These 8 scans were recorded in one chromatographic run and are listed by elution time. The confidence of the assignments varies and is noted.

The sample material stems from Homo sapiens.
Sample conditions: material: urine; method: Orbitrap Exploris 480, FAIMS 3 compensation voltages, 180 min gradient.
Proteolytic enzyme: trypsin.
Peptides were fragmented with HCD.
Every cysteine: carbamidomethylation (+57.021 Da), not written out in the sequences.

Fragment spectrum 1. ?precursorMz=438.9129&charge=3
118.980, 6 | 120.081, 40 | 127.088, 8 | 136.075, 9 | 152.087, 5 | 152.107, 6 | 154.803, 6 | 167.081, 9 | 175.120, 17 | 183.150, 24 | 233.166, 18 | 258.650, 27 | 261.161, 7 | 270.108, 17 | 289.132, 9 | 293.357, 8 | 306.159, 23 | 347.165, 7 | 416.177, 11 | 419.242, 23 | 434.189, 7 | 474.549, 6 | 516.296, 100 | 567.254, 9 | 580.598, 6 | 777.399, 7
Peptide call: FLVGPDGIPIMR
P(correct): 90%
Bonds covered: 5 of 11
Identified fragments:
| m/z | ion |
|---|---|
| 120.081 | F immonium |
| 175.120 | y_1 |
| 233.166 | a_2 |
| 258.650 | y_4^2+ |
| 261.161 | b_2 |
| 270.108 | internal-GPD |
| 289.132 | y_2-NH3 |
| 306.159 | y_2 |
| 419.242 | y_3 |
| 516.296 | y_4 |

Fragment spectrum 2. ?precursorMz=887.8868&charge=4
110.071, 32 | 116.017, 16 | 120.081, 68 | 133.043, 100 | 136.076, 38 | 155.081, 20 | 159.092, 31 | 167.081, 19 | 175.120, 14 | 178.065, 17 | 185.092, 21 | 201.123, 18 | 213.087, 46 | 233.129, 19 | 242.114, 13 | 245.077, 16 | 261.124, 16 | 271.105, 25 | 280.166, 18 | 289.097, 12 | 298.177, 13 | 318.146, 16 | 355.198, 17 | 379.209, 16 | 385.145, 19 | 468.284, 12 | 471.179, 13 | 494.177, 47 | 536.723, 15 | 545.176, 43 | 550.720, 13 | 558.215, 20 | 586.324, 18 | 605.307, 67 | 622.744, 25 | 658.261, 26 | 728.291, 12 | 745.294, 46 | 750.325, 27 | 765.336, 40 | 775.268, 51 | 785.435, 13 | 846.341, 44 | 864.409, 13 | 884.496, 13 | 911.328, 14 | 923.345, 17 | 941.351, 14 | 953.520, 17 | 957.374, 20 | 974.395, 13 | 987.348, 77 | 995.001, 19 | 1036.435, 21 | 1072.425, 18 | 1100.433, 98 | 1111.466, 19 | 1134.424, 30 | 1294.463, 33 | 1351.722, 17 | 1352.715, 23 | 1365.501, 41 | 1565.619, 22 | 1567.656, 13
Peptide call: M[+15.9949]CHIGCPDIPSLGLGPYVSIACCQTSLCNHD
P(correct): 99%
Bonds covered: 15 of 30
Identified fragments:
| m/z | ion |
|---|---|
| 110.071 | H immonium |
| 133.043 | C(cam) immonium |
| 136.076 | Y immonium |
| 155.081 | internal-GP |
| 167.081 | internal-PS-H2O |
| 185.092 | internal-PS |
| 201.123 | internal-SL |
| 213.087 | internal-PD |
| 233.129 | internal-PY-CO |
| 261.124 | internal-PY |
| 271.105 | y_2 |
| 280.166 | internal-IPS-H2O |
| 289.097 | internal-CQ |
| 298.177 | internal-IPS |
| 318.146 | internal-GPY |
| 355.198 | internal-PSLG |
| 385.145 | y_3 |
| 468.284 | internal-PSLGL |
| 494.177 | b_8^2+ |
| 545.176 | y_4 |
| 550.720 | b_9^2+ |
| 558.215 | b_4 |
| 658.261 | y_5 |
| 745.294 | y_6 |
| 775.268 | b_6 |
| 846.341 | y_7 |
| 923.345 | b_8-CH4SO |
| 957.374 | y_8-NH3 |
| 974.395 | y_8 |
| 987.348 | b_8 |
| 1036.435 | b_9-CH4SO |
| 1100.433 | b_9 |
| 1134.424 | y_9 |
| 1294.463 | y_10 |
| 1365.501 | y_11 |
| 1565.619 | y_13 |

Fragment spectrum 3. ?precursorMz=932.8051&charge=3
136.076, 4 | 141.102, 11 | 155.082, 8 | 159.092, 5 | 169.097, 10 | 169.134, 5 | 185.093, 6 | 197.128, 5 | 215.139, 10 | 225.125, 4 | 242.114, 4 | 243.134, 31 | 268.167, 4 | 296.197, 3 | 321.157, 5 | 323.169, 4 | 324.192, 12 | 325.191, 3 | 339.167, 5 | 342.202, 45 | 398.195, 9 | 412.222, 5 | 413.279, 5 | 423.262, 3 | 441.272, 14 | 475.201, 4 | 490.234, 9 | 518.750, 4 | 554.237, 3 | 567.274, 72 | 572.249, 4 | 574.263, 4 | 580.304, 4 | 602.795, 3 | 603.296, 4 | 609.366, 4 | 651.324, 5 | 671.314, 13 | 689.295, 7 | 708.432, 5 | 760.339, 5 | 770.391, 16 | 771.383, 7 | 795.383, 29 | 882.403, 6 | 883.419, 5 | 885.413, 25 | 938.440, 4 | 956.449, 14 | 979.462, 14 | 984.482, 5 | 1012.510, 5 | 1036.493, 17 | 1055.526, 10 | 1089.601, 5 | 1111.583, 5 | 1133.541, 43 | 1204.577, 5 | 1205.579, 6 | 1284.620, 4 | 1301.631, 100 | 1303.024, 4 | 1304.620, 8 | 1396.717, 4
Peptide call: ELVVPVAGSCVVDAVPAPGPSPSLYCR
P(correct): 99%
Bonds covered: 13 of 26
Identified fragments:
| m/z | ion |
|---|---|
| 136.076 | Y immonium |
| 141.102 | internal-PA-CO |
| 155.082 | internal-PG |
| 169.097 | internal-PA |
| 169.134 | internal-VP-CO |
| 185.093 | internal-PS |
| 197.128 | internal-VP |
| 215.139 | a_2 |
| 225.125 | b_2-H2O |
| 242.114 | internal-GPS |
| 243.134 | b_2 |
| 268.167 | internal-PVA |
| 296.197 | internal-VVP |
| 323.169 | internal-PAPG |
| 324.192 | b_3-H2O |
| 339.167 | internal-PGPS |
| 342.202 | b_3 |
| 398.195 | y_6^2+ |
| 412.222 | internal-PVAGS |
| 413.279 | a_4 |
| 423.262 | b_4-H2O |
| 441.272 | b_4 |
| 490.234 | y_8^2+ |
| 518.750 | y_9^2+ |
| 567.274 | y_10^2+ |
| 572.249 | internal-PVAGSC |
| 602.795 | y_11^2+ |
| 603.296 | y_11^2+ 13C |
| 651.324 | y_12^2+ |
| 708.432 | b_7 |
| 795.383 | y_6 |
| 979.462 | y_8 |
| 1012.510 | b_10 |
| 1036.493 | y_9 |
| 1111.583 | b_11 |
| 1133.541 | y_10 |
| 1204.577 | y_11 |
| 1205.579 | y_11 13C |
| 1301.631 | y_12 |
| 1396.717 | b_14 |

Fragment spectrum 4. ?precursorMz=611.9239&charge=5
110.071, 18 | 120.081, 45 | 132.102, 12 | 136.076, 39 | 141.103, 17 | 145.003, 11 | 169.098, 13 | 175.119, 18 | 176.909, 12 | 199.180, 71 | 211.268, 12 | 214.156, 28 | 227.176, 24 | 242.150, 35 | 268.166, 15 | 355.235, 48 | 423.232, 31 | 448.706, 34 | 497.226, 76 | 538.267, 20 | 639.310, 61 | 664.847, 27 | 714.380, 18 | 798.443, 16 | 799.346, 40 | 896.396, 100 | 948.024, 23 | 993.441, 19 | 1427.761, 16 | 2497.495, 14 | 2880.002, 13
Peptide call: LLQLPLGFLYVHHTYVPAPPCTDFTR
P(correct): 90%
Bonds covered: 10 of 25
Identified fragments:
| m/z | ion |
|---|---|
| 110.071 | H immonium |
| 120.081 | F immonium |
| 136.076 | Y immonium |
| 141.103 | internal-PA-CO |
| 169.098 | internal-PA |
| 175.119 | y_1 |
| 199.180 | a_2 |
| 214.156 | internal-LQ-CO |
| 227.176 | b_2 |
| 242.150 | internal-LQ |
| 268.166 | internal-PLG |
| 355.235 | b_3 |
| 423.232 | y_3 |
| 448.706 | y_7^2+ |
| 497.226 | y_8^2+ |
| 538.267 | y_4 |
| 639.310 | y_5 |
| 799.346 | y_6 |
| 896.396 | y_7 |
| 948.024 | b_16^2+ |
| 993.441 | y_8 |

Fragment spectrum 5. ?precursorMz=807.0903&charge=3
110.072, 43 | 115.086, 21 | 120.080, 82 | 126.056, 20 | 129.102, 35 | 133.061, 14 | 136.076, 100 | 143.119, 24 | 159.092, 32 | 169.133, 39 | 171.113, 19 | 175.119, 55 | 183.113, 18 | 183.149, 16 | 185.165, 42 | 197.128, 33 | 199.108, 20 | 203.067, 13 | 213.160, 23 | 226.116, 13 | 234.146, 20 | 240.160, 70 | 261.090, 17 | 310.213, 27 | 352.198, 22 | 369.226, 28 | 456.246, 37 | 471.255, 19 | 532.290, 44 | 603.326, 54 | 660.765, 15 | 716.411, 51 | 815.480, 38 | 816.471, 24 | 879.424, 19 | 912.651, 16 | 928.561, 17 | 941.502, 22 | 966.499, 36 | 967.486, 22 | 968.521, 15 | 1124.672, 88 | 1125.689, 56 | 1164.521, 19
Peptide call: METEYGPSVTSIPVIVIAYPPR
P(correct): 90%
Bonds covered: 9 of 21
Identified fragments:
| m/z | ion |
|---|---|
| 136.076 | Y immonium |
| 175.119 | y_1 |
| 261.090 | b_2 |
| 310.213 | internal-IPV |
| 352.198 | y_3-NH3 |
| 369.226 | y_3 |
| 532.290 | y_4 |
| 603.326 | y_5 |
| 716.411 | y_6 |
| 815.480 | y_7 |
| 928.561 | y_8 |
| 1124.672 | y_10 |

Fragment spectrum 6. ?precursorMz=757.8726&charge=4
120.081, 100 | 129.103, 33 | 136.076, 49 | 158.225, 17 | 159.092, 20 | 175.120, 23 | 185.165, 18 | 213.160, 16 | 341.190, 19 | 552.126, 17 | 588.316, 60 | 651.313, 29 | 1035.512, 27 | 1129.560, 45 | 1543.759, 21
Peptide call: KEVYMPSSIFQDDFVIPDISEPGTWK
P(correct): 60%
Lower-ranked matches: something unlisted (confidence 40%)
Identified fragments:
| m/z | ion |
|---|---|
| 120.081 | F immonium |
| 129.103 | y_1-H2O |
| 136.076 | Y immonium |
| 159.092 | W immonium |
| 185.165 | internal-VI-CO |
| 213.160 | internal-VI |
| 588.316 | y_5 |
| 651.313 | b_5 |
| 1035.512 | b_9 |
| 1129.560 | y_10 |

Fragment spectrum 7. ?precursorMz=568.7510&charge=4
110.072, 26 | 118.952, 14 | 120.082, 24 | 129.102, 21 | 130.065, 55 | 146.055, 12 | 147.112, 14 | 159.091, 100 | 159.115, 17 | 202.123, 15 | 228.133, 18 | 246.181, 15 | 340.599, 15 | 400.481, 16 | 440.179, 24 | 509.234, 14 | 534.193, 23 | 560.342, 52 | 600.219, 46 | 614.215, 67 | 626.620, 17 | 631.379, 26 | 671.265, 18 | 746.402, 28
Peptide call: ACAHWSGHCCLWDASVQVK
P(correct): 90%
Bonds covered: 8 of 18
Identified fragments:
| m/z | ion |
|---|---|
| 110.072 | H immonium |
| 129.102 | y_1-H2O |
| 147.112 | y_1 |
| 159.091 | W immonium |
| 228.133 | internal-VQ |
| 246.181 | y_2 |
| 440.179 | b_4 |
| 534.193 | b_9^2+ |
| 560.342 | y_5 |
| 614.215 | b_10^2+ |
| 631.379 | y_6 |
| 746.402 | y_7 |

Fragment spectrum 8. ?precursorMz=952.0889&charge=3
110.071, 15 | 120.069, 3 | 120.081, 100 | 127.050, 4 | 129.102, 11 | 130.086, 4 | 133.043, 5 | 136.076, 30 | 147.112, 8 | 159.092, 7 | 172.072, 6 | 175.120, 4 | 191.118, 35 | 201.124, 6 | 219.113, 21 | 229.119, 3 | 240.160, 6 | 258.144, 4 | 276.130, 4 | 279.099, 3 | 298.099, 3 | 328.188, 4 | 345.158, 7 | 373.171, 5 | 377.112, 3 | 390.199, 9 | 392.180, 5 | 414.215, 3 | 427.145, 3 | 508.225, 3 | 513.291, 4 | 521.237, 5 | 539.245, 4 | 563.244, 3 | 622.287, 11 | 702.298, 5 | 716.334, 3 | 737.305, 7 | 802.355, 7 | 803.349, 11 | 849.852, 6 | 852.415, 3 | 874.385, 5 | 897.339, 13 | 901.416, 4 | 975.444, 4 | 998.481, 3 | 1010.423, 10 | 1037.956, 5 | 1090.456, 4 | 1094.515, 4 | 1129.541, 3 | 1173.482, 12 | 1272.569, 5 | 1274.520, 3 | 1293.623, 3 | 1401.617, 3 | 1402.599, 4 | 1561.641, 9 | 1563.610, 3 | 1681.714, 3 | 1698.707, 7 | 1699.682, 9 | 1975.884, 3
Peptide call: FAGNYDLVYLHCEVYLCDTMNEK
P(correct): 99%
Bonds covered: 14 of 22
Identified fragments:
| m/z | ion |
|---|---|
| 110.071 | H immonium |
| 120.081 | F immonium |
| 129.102 | y_1-H2O |
| 130.086 | y_1-NH3 |
| 133.043 | C(cam) immonium |
| 136.076 | Y immonium |
| 147.112 | y_1 |
| 172.072 | internal-GN |
| 191.118 | a_2 |
| 201.124 | internal-DL-CO |
| 219.113 | b_2 |
| 229.119 | internal-DL |
| 258.144 | y_2-H2O |
| 276.130 | b_3 |
| 279.099 | internal-YD |
| 298.099 | internal-HC |
| 328.188 | internal-DLV |
| 373.171 | y_3-NH3 |
| 377.112 | internal-CDT |
| 390.199 | y_3 |
| 392.180 | internal-YDL |
| 414.215 | internal-YLH |
| 521.237 | y_4 |
| 622.287 | y_5 |
| 737.305 | y_6 |
| 849.852 | y_13^2+ |
| 897.339 | y_7 |
| 1010.423 | y_8 |
| 1173.482 | y_9 |
| 1272.569 | y_10 |
| 1293.623 | b_11 |
| 1401.617 | y_11 |
| 1561.641 | y_12 |
| 1698.707 | y_13 |